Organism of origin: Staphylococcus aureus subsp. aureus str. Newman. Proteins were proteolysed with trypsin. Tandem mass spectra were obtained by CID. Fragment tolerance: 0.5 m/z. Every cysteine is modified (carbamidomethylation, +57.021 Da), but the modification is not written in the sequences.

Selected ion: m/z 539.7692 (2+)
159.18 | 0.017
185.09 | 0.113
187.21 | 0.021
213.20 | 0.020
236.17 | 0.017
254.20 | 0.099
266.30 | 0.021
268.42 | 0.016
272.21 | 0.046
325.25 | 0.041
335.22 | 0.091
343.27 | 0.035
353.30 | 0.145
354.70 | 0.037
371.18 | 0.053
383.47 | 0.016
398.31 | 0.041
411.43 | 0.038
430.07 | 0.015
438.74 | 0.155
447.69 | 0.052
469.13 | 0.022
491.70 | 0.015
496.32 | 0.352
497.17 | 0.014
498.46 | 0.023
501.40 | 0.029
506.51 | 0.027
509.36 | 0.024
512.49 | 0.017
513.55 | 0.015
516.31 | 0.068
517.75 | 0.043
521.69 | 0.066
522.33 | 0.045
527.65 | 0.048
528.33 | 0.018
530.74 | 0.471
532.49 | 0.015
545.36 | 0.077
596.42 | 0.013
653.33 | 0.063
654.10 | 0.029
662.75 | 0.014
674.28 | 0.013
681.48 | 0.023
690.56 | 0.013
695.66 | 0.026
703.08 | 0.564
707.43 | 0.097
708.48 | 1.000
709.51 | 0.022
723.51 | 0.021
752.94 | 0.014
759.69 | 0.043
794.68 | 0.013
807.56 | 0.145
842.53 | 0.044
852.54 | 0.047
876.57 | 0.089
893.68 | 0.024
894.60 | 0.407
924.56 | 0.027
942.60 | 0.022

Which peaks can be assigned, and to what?
185.09 b2; 254.20 b3-H2O; 266.30 y2-H2O; 272.21 b3; 343.27 a4; 353.30 b4-H2O; 371.18 b4; 398.31 y3; 438.74 y7-H2O^2+; 496.32 y8^2+; 516.31 b5-H2O; 530.74 p-H2O^2+; 545.36 y4; 681.48 b6; 708.48 y5; 709.51 y5 isotope; 807.56 y6; 876.57 y7-H2O; 894.60 y7; 924.56 b8

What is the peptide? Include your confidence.
SPSVYFNEK[+8.0142] (99%)